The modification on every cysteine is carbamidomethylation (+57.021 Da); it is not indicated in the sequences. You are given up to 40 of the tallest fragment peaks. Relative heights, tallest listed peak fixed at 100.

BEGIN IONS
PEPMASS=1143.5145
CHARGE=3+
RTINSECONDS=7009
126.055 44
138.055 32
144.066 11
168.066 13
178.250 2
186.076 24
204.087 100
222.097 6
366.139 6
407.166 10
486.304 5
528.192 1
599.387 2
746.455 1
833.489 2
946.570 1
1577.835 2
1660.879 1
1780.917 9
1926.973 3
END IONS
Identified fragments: HexNAc fragment oxonium at 138.055, HexNAc fragment oxonium at 144.066, HexNAc-2H2O oxonium at 168.066, HexNAc-H2O oxonium at 186.076, HexNAc oxonium at 204.087, HexHexNAc oxonium at 366.139, y4 at 486.304, Hex2HexNAc oxonium at 528.192, y5 at 599.387, y6 at 746.455, y7 at 833.489, y8 at 946.570, Y0 at 1577.835, Y1 at 1780.917, Y1+Fuc at 1926.973
Rank 1: MIEN[Glycan:HexNAc6Hex3Fuc1]GSLSFLPTLR 0.90
Elemental formula: C142H234N24O70S | Precursor mass error: +0.2 ppm | Cleavages seen: 5 of 13 | From protein: Biglycan (BGN, P21810) | Protein positions: 267-280 | Organism: Homo sapiens | Neutral mass: 3427.522 Da | Residues whose order the peaks leave open: M1-S6, P11-R14

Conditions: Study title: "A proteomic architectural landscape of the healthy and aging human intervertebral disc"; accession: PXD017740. The origin of the sample is Homo sapiens. Experimental condition: material: intervertebral disc; extract: 4M guanidine hydrochloride extract, tryptic peptides; fraction: high pH reversed-phase fraction 2. Digestion was done with trypsin. Acquisition details: instrument Orbitrap Fusion Lumos, fragmentation HCD.